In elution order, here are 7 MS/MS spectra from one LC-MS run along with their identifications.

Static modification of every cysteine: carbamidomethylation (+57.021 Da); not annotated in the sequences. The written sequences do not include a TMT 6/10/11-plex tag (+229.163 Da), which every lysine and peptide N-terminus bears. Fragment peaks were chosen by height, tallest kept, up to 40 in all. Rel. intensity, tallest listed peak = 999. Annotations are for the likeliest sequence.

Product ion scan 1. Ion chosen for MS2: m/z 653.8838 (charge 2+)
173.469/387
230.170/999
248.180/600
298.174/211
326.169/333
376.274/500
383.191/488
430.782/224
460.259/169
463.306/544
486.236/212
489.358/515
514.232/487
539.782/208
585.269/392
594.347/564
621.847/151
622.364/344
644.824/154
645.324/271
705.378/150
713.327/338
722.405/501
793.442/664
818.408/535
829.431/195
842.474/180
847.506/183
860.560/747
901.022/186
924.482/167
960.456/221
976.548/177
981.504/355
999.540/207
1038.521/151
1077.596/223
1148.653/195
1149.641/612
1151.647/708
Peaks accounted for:
- 230.170: cleaved tag
- 376.274: y1+
- 460.259: b2+
- 489.358: y2+
- 818.408: b6+
- 847.506: y6+
- 976.548: y7+
Peptide call: TEAATDLK (fairly confident)
Modifications: only the fixed ones; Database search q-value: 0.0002

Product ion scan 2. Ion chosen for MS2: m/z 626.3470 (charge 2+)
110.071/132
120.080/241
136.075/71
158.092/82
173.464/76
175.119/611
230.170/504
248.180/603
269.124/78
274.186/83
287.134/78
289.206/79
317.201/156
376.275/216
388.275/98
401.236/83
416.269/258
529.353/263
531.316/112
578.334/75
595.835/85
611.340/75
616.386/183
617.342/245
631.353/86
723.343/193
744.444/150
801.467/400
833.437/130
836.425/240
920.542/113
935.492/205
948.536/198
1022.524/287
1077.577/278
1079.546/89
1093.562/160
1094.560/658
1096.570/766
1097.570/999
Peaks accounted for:
- 120.080: immonium F
- 158.092: y1-NH3+
- 175.119: y1+
- 230.170: cleaved tag
- 287.134: y2-NH3+
- 289.206: a1+
- 317.201: b1+
- 388.275: a2+
- 416.269: b2+
- 529.353: b3+
- 616.386: b4+
- 617.342: precursor-H2O++
- 723.343: y6+
- 744.444: b5+
- 801.467: b6+
- 836.425: y7+
- 920.542: a7+
- 935.492: y8+
- 948.536: b7+
- 1077.577: b8+
Peptide call: SVLSQGFER (confident)
Modifications: only the fixed ones; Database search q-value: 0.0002

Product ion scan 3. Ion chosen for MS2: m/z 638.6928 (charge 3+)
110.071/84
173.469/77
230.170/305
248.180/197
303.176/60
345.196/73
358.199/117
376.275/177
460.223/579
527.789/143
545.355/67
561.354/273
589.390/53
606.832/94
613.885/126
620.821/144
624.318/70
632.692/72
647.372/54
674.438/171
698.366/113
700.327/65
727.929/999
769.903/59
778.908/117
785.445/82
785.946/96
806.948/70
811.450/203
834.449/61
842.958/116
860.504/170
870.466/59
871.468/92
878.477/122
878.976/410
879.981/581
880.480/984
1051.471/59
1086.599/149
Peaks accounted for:
- 230.170: cleaved tag
- 345.196: b1+
- 358.199: b4++
- 376.275: y1+
- 460.223: b2+
- 527.789: b7++
- 561.354: y3+
- 620.821: b9++
- 632.692: precursor-H2O+++
- 674.438: y4+
- 698.366: b4-NH3+
- 727.929: y11++
- 769.903: b12++
- 785.445: y12++
- 785.946: y12++ isotope
- 811.450: b5-NH3+
- 860.504: y6+
- 1086.599: y8+
Peptide call: DDVRLPEGELGQK (confident)
Modifications: only the fixed ones; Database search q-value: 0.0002

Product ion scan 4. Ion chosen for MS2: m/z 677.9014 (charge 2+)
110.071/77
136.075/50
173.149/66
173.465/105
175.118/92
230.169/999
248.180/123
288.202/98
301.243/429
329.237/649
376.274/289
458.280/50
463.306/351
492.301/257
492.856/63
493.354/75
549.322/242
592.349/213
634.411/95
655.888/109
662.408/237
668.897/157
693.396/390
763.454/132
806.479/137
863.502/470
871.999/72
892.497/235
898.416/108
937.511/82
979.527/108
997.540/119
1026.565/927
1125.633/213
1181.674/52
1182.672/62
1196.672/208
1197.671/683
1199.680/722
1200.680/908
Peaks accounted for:
- 136.075: immonium Y
- 230.169: cleaved tag
- 301.243: a1+
- 329.237: b1+
- 376.274: y1+
- 463.306: y2+
- 492.301: b2+
- 549.322: b3+
- 592.349: y3+
- 634.411: a4+
- 662.408: b4+
- 668.897: precursor-H2O++
- 693.396: y4+
- 763.454: b5+
- 806.479: y5+
- 863.502: y6+
- 892.497: b6+
- 979.527: b7+
- 1026.565: y7+
Peptide call: VYGLTESK (confident)
Modifications: only the fixed ones; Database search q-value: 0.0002

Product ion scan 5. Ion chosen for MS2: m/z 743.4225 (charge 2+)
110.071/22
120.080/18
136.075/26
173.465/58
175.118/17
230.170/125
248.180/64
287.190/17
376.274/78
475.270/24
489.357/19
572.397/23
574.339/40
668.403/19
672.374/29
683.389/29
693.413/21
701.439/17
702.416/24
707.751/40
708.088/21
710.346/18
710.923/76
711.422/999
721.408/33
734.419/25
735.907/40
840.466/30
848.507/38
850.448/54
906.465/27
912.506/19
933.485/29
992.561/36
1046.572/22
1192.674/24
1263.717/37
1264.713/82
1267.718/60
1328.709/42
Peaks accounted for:
- 120.080: immonium F
- 230.170: cleaved tag
- 287.190: b1+
- 376.274: y1+
- 475.270: b3+
- 489.357: y2+
- 572.397: y3-CH4SO+
- 574.339: b4+
- 693.413: a5+
- 701.439: y4-CH4SO+
- 711.422: precursor-CH4SO++
- 721.408: b5+
- 734.419: precursor-H2O++
- 848.507: y5-CH4SO+
- 850.448: b6+
- 912.506: y5+
- 933.485: b7-CH4SO+
- 1046.572: b8-CH4SO+
Peptide call: GSTVFEM[Oxidation]IK (fairly confident)
Modifications: oxidation on M7; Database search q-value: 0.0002

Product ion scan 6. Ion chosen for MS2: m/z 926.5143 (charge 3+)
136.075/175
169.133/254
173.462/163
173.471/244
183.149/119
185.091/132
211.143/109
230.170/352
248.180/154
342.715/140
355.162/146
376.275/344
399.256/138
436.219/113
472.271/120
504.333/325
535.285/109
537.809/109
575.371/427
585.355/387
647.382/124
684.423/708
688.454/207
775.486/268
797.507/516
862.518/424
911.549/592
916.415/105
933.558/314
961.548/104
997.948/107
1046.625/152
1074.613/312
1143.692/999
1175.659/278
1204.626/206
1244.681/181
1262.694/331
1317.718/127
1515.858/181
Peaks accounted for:
- 136.075: immonium Y
- 183.149: internal PL-CO
- 185.091: internal SP
- 211.143: internal PL
- 230.170: cleaved tag
- 376.275: y1+
- 472.271: b3+
- 504.333: y2+
- 575.371: y3+
- 585.355: b4+
- 684.423: b5+
- 688.454: y4+
- 775.486: y5+
- 797.507: b6+
- 862.518: y6+
- 911.549: b7+
- 933.558: y7+
- 1074.613: b8+
- 1143.692: y9+
- 1175.659: b9+
- 1244.681: b10-H2O+
- 1262.694: b10+
- 1515.858: y13+
Peptide call: GANIVLNYTSPSSTPLASSLAQK (confident)
Modifications: only the fixed ones; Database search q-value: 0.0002

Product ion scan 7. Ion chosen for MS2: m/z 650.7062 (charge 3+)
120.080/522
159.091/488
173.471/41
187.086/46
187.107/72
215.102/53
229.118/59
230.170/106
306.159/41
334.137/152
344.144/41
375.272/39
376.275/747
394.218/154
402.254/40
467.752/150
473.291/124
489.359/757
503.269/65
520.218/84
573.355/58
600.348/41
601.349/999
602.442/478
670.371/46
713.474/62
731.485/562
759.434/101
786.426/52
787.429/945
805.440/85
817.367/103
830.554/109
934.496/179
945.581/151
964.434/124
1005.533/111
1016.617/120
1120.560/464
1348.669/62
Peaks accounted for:
- 120.080: immonium F
- 159.091: immonium W
- 187.107: internal DV-CO
- 215.102: internal DV
- 229.118: internal VE
- 230.170: cleaved tag
- 334.137: internal FAD
- 344.144: internal DVE
- 376.275: y1+
- 402.254: b2+
- 473.291: b3+
- 489.359: y2+
- 520.218: internal WFAD
- 573.355: a4+
- 601.349: b4+
- 602.442: y3+
- 713.474: y4-H2O+
- 731.485: y4+
- 759.434: a5+
- 787.429: b5+
- 830.554: y5+
- 934.496: b6+
- 945.581: y6+
- 1005.533: b7+
- 1016.617: y7+
- 1120.560: b8+
- 1348.669: b10+
Peptide call: ATAQWFADVELIK (confident)
Modifications: only the fixed ones; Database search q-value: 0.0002

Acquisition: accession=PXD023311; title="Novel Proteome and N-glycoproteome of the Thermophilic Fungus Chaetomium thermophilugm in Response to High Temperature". The analysed material came from Thermochaetoides thermophila. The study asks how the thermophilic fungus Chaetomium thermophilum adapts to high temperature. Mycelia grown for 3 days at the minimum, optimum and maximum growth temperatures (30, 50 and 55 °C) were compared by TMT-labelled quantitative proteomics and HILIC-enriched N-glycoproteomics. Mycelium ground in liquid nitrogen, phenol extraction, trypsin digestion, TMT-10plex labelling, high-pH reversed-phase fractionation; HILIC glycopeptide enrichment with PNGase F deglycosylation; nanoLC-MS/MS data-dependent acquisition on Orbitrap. Conditions of this sample: strain: CGMCC 3.17990; material: mycelium; medium: CCM medium; time: 3 days growth; temperature: 30, 50 and 55 °C mixed in one TMT set; fraction: 9. Digestion protease: trypsin. Acquisition details: instrument Q Exactive Plus, fragmentation HCD.